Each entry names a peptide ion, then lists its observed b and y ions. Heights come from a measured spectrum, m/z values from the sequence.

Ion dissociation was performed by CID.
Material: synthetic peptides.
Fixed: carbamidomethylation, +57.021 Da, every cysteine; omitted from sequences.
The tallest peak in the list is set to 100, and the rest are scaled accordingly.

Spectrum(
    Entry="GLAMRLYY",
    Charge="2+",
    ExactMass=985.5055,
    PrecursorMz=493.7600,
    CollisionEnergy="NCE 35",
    Mz=[171.113,182.081,242.150,321.691,345.145,373.190,403.223,408.707,458.229,465.249,529.292,614.330,642.376,745.370,805.439,816.407],
    y=[8,44,6,2,23,2,31,15,4,15,6,8,33,13,100,36],
    annotation=["b2+","y1+","b3+","b6++","y2+","b4+","b7++","y6++","y3+","y7++","b5+","y4+","b6+","y5+","b7+","y6+"]
)

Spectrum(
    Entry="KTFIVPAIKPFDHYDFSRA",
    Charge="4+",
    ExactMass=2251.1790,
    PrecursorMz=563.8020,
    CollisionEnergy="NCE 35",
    Mz=[230.150,333.188,343.715,379.677,418.856,448.206,461.554,480.257,490.302,498.954,505.720,548.350,553.308,555.279,579.254,588.302,589.371,591.651,595.283,625.997,627.781,669.684,675.019,679.398,691.828,708.702,748.370,757.461,758.347,783.889,832.415,870.545,881.949,895.406,938.491,1254.554],
    y=[1,2,3,3,2,5,7,11,6,15,1,2,2,64,1,16,7,5,20,7,40,3,25,11,9,69,14,3,15,4,100,6,15,3,12,3],
    annotation=["b2+","y3+","b6++","y6++","y10+++","y7++","y11+++","y4+","b4+","b13+++","y8++","b10++","b14+++","y14+++","y9++","y15+++","b5+","b15+++","y5+","y16+++","y10++","b17+++","y17+++","b12++","y11++","y18+++","y12++","b7+","y6+","y13++","y14++","b8+","y15++","y7+","y16++","y10+"]
)

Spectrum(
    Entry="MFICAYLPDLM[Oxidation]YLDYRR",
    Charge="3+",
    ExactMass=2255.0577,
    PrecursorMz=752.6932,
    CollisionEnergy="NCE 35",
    Mz=[279.116,392.200,494.283,552.231,573.292,623.268,679.332,722.394,735.874,786.331,817.406,852.924,899.415,932.940,989.482,1063.016],
    y=[10,7,2,3,5,6,29,2,23,5,54,53,5,100,66,11],
    annotation=["b2+","b3+","y3+","b4+","y8++","b5+","y10++","y5+","y11++","b6+","y12++","y13++","b7+","y14++","y15++","y16++"]
)

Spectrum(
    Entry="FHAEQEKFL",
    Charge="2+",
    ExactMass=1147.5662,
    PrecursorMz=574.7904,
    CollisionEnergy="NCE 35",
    Mz=[279.170,285.135,356.172,407.265,435.709,485.214,501.256,509.243,536.308,613.273,664.366,742.315,793.409,864.446,870.410,1017.479],
    y=[26,68,15,8,11,9,34,100,4,9,6,27,12,64,46,2],
    annotation=["y2+","b2+","b3+","y3+","b7++","b4+","y8++","b8++","y4+","b5+","y5+","b6+","y6+","y7+","b7+","b8+"]
)

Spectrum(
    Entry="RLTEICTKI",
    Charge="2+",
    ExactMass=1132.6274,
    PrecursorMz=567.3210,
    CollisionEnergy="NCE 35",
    Mz=[260.197,270.192,361.245,371.240,489.270,500.283,501.774,521.275,613.367,634.359,773.397,864.450,874.445,977.534,1002.540],
    y=[11,2,8,3,1,38,17,19,60,13,63,1,100,2,14],
    annotation=["y2+","b2+","y3+","b3+","y8++","b4+","b8++","y4+","b5+","y5+","b6+","y7+","b7+","y8+","b8+"]
)

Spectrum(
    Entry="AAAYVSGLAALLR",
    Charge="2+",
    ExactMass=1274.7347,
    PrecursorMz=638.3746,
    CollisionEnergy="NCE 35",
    Mz=[214.119,288.203,377.182,401.287,472.324,476.250,531.819,543.361,563.282,567.338,602.856,620.304,656.445,713.467,733.388,800.499,804.425,875.462,899.567,988.546,1062.631,1101.630,1133.668],
    y=[4,15,16,21,41,31,8,38,19,13,2,9,11,45,22,100,29,18,48,16,9,10,3],
    annotation=["b3+","y2+","b4+","y3+","y4+","b5+","y10++","y5+","b6+","y11++","y12++","b7+","y6+","y7+","b8+","y8+","b9+","b10+","y9+","b11+","y10+","b12+","y11+"]
)

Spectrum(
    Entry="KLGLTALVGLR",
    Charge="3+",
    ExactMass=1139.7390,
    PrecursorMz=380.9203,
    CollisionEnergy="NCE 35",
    Mz=[175.119,222.650,279.192,288.203,292.692,314.711,345.224,349.234,398.768,412.292,427.279,444.293,483.821,513.340,557.377,584.377,697.461],
    y=[2,21,18,7,3,3,100,46,99,7,5,51,6,3,5,26,30],
    annotation=["y1+","y4++","y5++","y2+","b6++","y6++","y3+","b7++","b8++","b4+","b9++","y4+","b10++","b5+","y5+","b6+","b7+"]
)

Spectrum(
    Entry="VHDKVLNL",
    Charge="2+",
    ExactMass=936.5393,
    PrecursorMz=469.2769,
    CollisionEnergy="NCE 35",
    Mz=[237.135,246.145,346.708,352.162,359.229,403.730,419.743,458.297,480.257,579.325,586.392,692.409,701.419,806.452,838.478],
    y=[43,9,2,6,4,21,100,2,3,7,6,20,77,11,2],
    annotation=["b2+","y2+","b6++","b3+","y3+","b7++","y7++","y4+","b4+","b5+","y5+","b6+","y6+","b7+","y7+"]
)

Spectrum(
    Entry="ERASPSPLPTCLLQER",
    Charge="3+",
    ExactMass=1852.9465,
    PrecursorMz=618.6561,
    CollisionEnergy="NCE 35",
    Mz=[304.162,314.656,363.182,419.725,432.220,444.220,468.251,508.763,518.775,541.273,545.304,565.305,598.790,628.305,655.332,657.348,658.388,705.874,711.874,725.358,749.390,775.903,784.909,818.419,838.442,840.425,862.959,919.467,1016.519,1036.542,1129.603],
    y=[5,2,21,34,15,2,4,100,6,3,11,7,14,12,13,3,6,4,28,5,3,19,3,8,63,11,3,3,31,1,1],
    annotation=["y2+","b6++","b7++","b8++","y3+","b4+","b9++","y8++","b10++","b5+","y4+","y9++","b11++","b6+","b12++","y11++","y5+","y12++","b13++","b7+","y13++","b14++","y14++","y6+","b8+","b15++","y15++","y7+","y8+","b10+","y9+"]
)

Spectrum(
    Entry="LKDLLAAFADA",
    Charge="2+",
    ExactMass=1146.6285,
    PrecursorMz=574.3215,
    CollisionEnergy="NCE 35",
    Mz=[205.082,242.186,276.119,357.213,423.187,436.766,470.297,472.284,494.225,517.779,529.798,565.262,583.381,654.419,678.346,725.456,791.430,872.524,906.457,943.561,1034.552,1058.588],
    y=[17,5,14,4,51,5,18,3,49,5,100,56,40,77,15,96,2,46,7,45,1,3],
    annotation=["y2+","b2+","y3+","b3+","y4+","b8++","b4+","b9++","y5+","y10++","b10++","y6+","b5+","b6+","y7+","b7+","y8+","b8+","y9+","b9+","y10+","b10+"]
)